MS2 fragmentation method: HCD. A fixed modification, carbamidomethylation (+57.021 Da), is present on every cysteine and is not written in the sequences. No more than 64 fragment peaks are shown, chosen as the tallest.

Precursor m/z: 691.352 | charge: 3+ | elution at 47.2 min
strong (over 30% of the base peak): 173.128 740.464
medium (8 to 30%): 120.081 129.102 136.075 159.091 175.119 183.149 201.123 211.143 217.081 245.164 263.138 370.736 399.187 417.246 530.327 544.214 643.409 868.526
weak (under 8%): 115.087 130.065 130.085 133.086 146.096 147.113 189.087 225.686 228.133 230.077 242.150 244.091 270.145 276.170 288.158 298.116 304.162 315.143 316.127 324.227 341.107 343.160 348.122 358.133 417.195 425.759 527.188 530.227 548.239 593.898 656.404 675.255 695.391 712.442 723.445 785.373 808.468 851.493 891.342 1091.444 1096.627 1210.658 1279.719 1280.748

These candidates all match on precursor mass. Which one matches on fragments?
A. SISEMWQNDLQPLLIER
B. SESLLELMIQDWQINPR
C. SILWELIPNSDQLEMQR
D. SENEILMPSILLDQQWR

Option A: SISEMWQNDLQPLLIER. b and y ions matched to peaks: 14 for A, 3 for B, 2 for C and 2 for D.

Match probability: 0.99
Fragment ions:
- 175.119: y(1)+ +R
- 304.162: y(2)+ +E
- 417.246: y(3)+ +I
- 530.327: y(4)+ +L
- 643.409: y(5)+ +L
- 740.464: y(6)+ +P
- 370.736: y(6)++
- 868.526: y(7)+ +Q
- 1096.627: y(9)+ +DL
- 201.123: b(2)+ +SI
- 288.158: b(3)+ +S
- 417.195: b(4)+ +E
- 548.239: b(5)+ +M
- 1091.444: b(9)+
- 723.445: y(6)-NH3+
- 851.493: y(7)-NH3+
- 425.759: y(7)-H2O++
- 270.145: b(3)-H2O+
- 399.187: b(4)-H2O+
- 530.227: b(5)-H2O+
- 173.128: a(2)+
- 183.149: internal-PL-CO
- 189.087: internal-SE-CO
- 211.143: internal-PL
- 217.081: internal-SE
- 230.077: internal-ND
- 242.150: internal-LQ
- 315.143: internal-WQ
- 324.227: internal-PLL
- 343.160: internal-NDL
- 348.122: internal-SEM
- 358.133: internal-QND
- 544.214: internal-WQND
- 159.091: W immonium